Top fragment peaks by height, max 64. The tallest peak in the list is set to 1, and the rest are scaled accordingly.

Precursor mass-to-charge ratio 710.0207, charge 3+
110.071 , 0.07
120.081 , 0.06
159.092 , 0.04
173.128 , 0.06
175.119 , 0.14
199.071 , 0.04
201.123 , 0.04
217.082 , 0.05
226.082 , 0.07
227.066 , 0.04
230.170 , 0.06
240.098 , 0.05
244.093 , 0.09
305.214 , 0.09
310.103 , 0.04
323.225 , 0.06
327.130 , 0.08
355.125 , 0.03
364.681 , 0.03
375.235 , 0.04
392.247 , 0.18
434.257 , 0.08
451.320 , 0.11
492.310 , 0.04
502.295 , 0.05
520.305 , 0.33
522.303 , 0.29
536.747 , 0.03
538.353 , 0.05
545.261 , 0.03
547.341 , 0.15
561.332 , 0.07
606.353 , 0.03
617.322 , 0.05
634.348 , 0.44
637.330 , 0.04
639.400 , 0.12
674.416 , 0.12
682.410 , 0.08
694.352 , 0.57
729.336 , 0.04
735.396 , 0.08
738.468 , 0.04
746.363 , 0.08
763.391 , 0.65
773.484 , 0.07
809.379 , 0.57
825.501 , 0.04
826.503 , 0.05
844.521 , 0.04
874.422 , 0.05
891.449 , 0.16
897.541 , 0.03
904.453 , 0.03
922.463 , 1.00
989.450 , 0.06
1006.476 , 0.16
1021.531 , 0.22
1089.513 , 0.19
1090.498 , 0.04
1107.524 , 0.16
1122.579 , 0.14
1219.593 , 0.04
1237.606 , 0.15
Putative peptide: [+304.2071]-SQNEQDTVLDGDFTVR (99%)
Modified residues: a TMTpro tag on the N-terminus | Precursor mass error: -0.1 ppm | Matched intensity: 80% | Cleavages seen: 14 of 15 | Protein match: Inter alpha-trypsin inhibitor, heavy chain 4 (Itih4, F7EYF5) | Position in protein: 225-240 | Protein's organism: Rattus norvegicus | Observed mass: 2127.040 Da | Residues the ladder does not order: T14-V15
Peak identities:
ion	m/z
y8	922.463
b4	763.391
y7	809.379
y6	694.352
b3	634.348
b2	520.305
y4	522.303
y9	1021.531
b7-H2O	1089.513
b1	392.247
b6	1006.476
b5	891.449
b7	1107.524
y11	1237.606
y10	1122.579
y1	175.119
internal NE	244.093
whole tag	305.214
a4	735.396
b4-NH3	746.363
internal NE-H2O	226.082
immonium F	120.081
internal TV-CO	173.128
b6-NH3	989.450
b5-NH3	874.422
b3-NH3	617.322
internal DT	217.082
b2-H2O	502.295
b7-NH3	1090.498
y11-H2O	1219.593
internal TV	201.123
y5	637.330
a2	492.310
y3	375.235
internal DT-H2O	199.071
y8-H2O	904.453
a3	606.353

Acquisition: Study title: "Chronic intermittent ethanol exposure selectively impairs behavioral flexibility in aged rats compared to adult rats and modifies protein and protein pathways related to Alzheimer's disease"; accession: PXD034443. In terms of species, the sample is from Rattus norvegicus. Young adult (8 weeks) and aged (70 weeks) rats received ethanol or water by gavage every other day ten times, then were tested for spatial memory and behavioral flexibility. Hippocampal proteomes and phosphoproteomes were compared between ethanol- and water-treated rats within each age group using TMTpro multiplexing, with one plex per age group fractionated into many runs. Sample details: material: hippocampus; time: young adult (8 weeks old at start); tmt mix: ethanol gavage and water gavage rats; fraction: 8. The proteins were cleaved with trypsin. Data acquired on Q Exactive HF.